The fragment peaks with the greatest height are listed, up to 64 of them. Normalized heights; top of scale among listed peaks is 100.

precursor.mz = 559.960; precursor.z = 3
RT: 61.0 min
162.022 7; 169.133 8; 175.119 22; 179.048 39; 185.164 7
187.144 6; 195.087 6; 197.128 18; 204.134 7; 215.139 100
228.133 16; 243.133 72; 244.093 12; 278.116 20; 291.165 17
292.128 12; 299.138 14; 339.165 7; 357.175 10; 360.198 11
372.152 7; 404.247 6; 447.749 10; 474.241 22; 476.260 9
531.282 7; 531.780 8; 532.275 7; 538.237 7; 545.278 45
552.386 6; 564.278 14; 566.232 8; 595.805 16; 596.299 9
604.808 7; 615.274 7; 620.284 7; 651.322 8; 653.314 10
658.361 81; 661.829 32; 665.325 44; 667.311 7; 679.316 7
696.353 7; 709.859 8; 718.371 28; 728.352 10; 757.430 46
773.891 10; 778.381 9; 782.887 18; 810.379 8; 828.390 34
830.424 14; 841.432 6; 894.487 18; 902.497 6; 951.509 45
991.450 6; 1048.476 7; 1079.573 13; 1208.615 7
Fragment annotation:
- 175.119: y1
- 360.198: y3
- 474.241: y4
- 545.278: y5
- 658.361: y6
- 757.430: y7
- 894.487: y8
- 447.749: y8^2
- 951.509: y9
- 476.260: y9^2
- 1079.573: y10
- 1208.615: y11
- 604.808: y11^2
- 661.829: y12^2
- 718.371: y13^2
- 782.887: y14^2
- 243.133: b2
- 595.805: y11-H2O^2
- 596.299: y11-NH3^2
- 653.314: y12-NH3^2
- 709.859: y13-NH3^2
- 773.891: y14-H2O^2
- 651.322: b12-NH3^2
- 215.139: a2
- 195.087: int GH
- 228.133: int IN
- 244.093: int NE
- 339.165: int EIN-H2O
- 357.175: int EIN
- 372.152: int NEQ
Proposed peptides: {"IEINEQGHVLANGQR": "99%"}
Chemical formula: C70H116N24O24
Monoisotopic mass: 1676.8594 Da
Intensity explained: 64%
Bond coverage: 13 of 14
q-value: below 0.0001

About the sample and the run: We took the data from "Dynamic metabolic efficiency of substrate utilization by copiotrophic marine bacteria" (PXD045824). The study covers Alteromonas macleodii and Ruegeria pomeroyi DSS-3. Sample details: strain: DSS-3; material: cells; medium: acetate. The digesting enzyme was trypsin. What were the spectra measured on? Orbitrap Fusion.